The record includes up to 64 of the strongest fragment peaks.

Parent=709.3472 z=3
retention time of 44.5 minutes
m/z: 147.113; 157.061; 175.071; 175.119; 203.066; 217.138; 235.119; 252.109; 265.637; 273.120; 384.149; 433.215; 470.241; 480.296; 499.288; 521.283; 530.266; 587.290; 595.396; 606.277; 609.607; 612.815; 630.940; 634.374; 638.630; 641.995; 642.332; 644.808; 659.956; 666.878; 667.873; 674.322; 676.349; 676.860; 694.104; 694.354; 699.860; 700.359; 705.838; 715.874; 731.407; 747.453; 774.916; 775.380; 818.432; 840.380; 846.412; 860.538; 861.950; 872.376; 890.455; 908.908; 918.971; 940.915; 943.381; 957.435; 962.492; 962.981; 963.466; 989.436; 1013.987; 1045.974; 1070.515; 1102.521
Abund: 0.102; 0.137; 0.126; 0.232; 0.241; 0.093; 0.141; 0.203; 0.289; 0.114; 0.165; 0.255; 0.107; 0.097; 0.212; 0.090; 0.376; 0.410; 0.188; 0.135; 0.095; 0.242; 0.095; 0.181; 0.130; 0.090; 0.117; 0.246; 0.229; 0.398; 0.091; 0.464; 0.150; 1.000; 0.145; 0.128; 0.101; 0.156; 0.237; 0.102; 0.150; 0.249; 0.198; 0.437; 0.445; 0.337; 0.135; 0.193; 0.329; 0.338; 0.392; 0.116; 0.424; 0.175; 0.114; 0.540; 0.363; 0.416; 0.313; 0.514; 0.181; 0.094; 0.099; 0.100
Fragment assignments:
175.07,a2
175.12,y1
203.07,b2
480.30,y8^2
595.40,y5
642.00,y18^3
642.33,y18^3 13C
666.88,y11^2
731.41,y12^2
774.92,y13^2
818.43,y14^2
861.95,y15^2
890.46,y16^2
918.97,y17^2
962.49,y18^2
Best hit: SDSGGSSSEPFERHAPPLLR
How sure: 0.99
Formula: C90H140N28O32
Theoretical neutral mass: 2125.0188 Da
Bond coverage: 11 of 19
From protein: Protein PRRC2A (Prrc2a, Q7TSC1)
Position in protein: 759-778
Measured neutral mass: 2125.020 Da
Residues the ladder does not order: S1-D2, P10-E12, R13-A15, P16-L19

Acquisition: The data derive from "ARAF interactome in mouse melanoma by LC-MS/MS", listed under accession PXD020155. The sample was taken from Mus musculus. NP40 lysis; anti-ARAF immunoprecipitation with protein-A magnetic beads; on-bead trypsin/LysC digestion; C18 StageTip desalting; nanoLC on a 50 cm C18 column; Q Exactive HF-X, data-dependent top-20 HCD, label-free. The sample: strain: NRAS-mutated mouse melanoma cells; material: cultured melanoma cells; medium: HAM F-12 with 10% fetal bovine serum; extract: anti-ARAF immunoprecipitation, on-bead tryptic digest. Digestion protease: trypsin. Fragmentation: HCD; instrument: Q Exactive HF-X.